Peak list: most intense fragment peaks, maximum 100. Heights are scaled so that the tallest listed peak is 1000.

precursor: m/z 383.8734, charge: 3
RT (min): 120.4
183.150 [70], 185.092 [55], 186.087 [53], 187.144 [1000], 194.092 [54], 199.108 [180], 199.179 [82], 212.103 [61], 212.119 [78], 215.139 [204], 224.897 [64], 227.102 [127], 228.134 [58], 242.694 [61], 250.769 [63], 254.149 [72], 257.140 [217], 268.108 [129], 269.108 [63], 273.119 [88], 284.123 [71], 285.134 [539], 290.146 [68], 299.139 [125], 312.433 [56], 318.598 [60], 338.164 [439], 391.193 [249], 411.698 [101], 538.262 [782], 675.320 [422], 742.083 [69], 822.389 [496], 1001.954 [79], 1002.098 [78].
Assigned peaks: y2 +DR 290.146 | y3 +T 391.193 | y4 +F 538.262 | y5 +H 675.320 | y5^2 338.164 | y6 +F 822.389 | y6^2 411.698 | b2 +IT 215.139 | y2-NH3 273.119 | a2 187.144 | int. FH-CO 257.140 | int. FH 285.134
Proposed sequence: ITIFHFTDR (confident)
Monoisotopic mass: 1148.5978 Da | Share of listed intensity explained: 72% | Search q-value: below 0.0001

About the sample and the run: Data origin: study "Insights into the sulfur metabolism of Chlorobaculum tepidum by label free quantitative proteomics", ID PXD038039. Organism: Chlorobaculum tepidum TLS. Recorded for this sample: material: whole cell lysate; time: 20 hours post incubation. Proteins were subjected to digestion with trypsin. Fragmentation was done with HCD.